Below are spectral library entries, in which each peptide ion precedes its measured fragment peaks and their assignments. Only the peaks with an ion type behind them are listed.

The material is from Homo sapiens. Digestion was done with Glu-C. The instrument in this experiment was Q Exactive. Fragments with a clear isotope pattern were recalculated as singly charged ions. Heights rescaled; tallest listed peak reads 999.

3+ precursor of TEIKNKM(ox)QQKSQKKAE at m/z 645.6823
148.060 88 y1+
203.103 219 a2+
219.098 88 y2+
231.098 367 b2+
347.192 106 y3+
472.285 21 internal KSQK
475.289 28 y4+
586.321 53 b5+
639.679 65 parent-H2O+++
690.377 67 y6+
723.873 21 y12-NH3++
818.472 42 y7+
1245.673 75 b10+
1349.718 34 y11+
1399.768 116 y12-CH4SO+
1463.763 204 y12+
1524.848 63 b13-CH4SO+
1527.859 155 y13-CH4SO+
1588.846 81 b13+
1591.860 303 y13+
1640.945 304 y14-CH4SO+
1652.947 76 b14-CH4SO+
1687.923 68 y14-NH3+
1699.921 42 b14-NH3+
1704.945 604 y14+
1716.942 261 b14+
1723.981 136 b15-CH4SO+
1769.963 70 b15-H2O+
1787.981 210 b15+
1815.978 72 y15-H2O+
1935.032 999 parent+
Match probability: 99%

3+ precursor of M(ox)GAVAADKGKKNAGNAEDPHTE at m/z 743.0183
205.064 291 b2+
207.124 47 internal PH-CO
212.103 76 b3-CH4SO+
235.119 599 internal PH
248.106 105 a3+
276.101 391 b3+
336.166 73 internal PHT
347.174 85 a4+
368.156 55 y3-H2O+
375.169 113 b4+
386.166 116 y3+
446.204 55 b5+
465.209 480 y4-H2O+
483.219 999 y4+
632.269 37 b7+
969.386 43 y9+
1154.469 36 y11+
1595.776 81 y15+
1680.828 563 b18-CH4SO+
1710.800 52 y16+
1727.805 162 b18-NH3+
1744.826 765 b18+
1781.842 75 y17+
1835.862 53 y18-NH3+
1852.877 211 y18+
1933.934 40 y19-H2O+
1951.943 163 y19+
Match probability: 99%

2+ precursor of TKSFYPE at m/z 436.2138
70.066 999 immonium P
74.061 59 a1+
84.045 81 immonium E-H2O
84.081 385 immonium K-NH3
102.055 61 immonium E
120.081 73 immonium F
130.050 45 y1-H2O+
136.076 251 immonium Y
148.060 105 y1+
207.112 35 internal SF-CO
212.139 25 b2-H2O+
227.103 50 y2-H2O+
230.150 71 b2+
235.107 67 internal SF
245.113 828 y2+
299.171 13 b3-H2O+
317.181 17 b3+
398.170 33 internal SFY
408.176 22 y3+
464.249 22 b4+
526.266 29 internal KSFY
599.318 58 a5+
609.304 17 b5-H2O+
627.314 35 b5+
Match probability: 99%